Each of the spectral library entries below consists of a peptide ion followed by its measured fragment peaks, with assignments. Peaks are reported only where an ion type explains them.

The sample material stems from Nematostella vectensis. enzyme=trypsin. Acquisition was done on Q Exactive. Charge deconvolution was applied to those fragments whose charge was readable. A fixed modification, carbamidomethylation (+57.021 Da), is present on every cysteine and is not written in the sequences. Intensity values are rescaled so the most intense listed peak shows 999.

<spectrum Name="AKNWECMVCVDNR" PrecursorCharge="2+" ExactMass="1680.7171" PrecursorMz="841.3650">
<mz>175.1192 183.1132 200.1391 272.1342 273.1349 289.1613 297.1559 301.1290 314.1823 404.1873 483.2388 629.3102 663.2875 762.3558 893.3964 1019.4417 1053.4204 1182.4634 1368.5511 1465.5543 1482.5920 1610.6891</mz>
<I>177 47 400 62 158 999 45 57 177 141 38 49 427 211 303 44 641 523 545 58 306 89</I>
<assignment>"y(1)" "b(2)-17" "b(2)" "y(2)-17" "internal-NW-28" "y(2)" "b(3)-17" "internal-NW" "b(3)" "y(3)" "b(4)-17" "b(5)" "y(5)" "y(6)" "y(7)" "b(8)" "y(8)" "y(9)" "y(10)" "y(11)-17" "y(11)" "y(12)"</assignment>
</spectrum>
Confidence in the match: confident